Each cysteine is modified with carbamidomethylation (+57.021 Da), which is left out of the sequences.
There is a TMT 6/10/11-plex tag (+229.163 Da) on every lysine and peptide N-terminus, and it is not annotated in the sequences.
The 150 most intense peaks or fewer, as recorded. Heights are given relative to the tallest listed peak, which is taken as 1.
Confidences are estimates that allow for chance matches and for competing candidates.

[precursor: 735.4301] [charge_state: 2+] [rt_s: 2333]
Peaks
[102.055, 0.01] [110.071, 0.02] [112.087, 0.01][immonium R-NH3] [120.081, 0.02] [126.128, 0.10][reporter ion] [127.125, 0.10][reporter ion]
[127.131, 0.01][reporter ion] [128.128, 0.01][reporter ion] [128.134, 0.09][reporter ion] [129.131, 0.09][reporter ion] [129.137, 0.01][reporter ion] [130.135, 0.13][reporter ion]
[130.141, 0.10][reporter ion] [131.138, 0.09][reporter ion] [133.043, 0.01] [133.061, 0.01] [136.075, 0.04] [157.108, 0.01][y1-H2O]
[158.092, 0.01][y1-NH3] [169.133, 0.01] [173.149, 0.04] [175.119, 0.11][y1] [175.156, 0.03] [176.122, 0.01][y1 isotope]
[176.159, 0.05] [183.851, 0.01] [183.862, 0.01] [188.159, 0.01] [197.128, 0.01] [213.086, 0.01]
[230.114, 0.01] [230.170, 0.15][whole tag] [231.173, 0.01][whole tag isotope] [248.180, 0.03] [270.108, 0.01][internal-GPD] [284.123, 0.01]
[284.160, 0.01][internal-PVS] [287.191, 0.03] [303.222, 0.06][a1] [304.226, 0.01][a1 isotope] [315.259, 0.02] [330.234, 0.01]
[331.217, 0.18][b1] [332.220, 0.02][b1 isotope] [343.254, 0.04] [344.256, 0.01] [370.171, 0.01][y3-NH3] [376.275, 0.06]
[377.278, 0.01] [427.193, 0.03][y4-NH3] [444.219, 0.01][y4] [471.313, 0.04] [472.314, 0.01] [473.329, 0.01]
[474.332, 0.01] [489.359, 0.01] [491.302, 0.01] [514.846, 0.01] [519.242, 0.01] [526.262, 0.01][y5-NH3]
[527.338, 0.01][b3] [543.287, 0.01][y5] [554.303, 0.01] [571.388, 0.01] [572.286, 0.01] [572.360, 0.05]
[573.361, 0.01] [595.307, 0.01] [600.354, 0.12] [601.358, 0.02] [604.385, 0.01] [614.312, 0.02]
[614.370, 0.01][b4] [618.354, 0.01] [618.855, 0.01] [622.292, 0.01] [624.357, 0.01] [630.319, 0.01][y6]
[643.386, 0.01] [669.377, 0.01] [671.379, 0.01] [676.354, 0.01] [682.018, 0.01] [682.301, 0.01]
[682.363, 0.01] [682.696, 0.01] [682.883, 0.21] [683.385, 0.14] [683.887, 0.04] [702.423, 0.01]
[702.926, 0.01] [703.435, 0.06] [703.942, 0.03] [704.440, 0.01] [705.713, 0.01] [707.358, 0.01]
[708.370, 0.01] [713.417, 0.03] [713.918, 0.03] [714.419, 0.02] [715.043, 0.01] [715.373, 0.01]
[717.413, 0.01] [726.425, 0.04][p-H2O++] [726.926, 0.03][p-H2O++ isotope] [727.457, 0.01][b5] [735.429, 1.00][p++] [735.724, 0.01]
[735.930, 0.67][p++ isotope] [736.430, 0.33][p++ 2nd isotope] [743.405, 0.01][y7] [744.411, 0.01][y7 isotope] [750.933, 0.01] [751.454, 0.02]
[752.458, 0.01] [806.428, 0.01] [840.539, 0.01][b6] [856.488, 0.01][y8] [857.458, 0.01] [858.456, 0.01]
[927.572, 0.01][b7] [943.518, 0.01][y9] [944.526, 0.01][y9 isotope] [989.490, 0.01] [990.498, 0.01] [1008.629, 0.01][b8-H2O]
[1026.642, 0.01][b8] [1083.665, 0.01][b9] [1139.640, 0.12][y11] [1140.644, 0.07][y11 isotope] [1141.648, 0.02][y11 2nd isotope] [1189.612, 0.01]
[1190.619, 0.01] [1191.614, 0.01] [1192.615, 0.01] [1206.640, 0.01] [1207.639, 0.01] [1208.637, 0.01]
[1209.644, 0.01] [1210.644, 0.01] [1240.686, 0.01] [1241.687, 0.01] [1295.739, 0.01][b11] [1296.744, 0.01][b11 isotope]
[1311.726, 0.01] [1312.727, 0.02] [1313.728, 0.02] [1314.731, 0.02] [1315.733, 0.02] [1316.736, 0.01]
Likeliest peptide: TPVSIISVGPDR (99%)
Monoisotopic mass: 1468.8452 Da | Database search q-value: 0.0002 | Taxon: Oceanidesulfovibrio marinus | Neutral mass: 1468.846 Da | Residues the ladder does not order: P2-V3, P10-D11

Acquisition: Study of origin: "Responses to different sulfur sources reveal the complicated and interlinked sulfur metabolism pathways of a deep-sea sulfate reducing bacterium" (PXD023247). The specimen is from Oceanidesulfovibrio marinus. Sample details: run type: fraction series; strain: CS1; material: cells. The digesting enzyme was trypsin. For these measurements the instrument was Q Exactive Plus and fragmentation was done by HCD.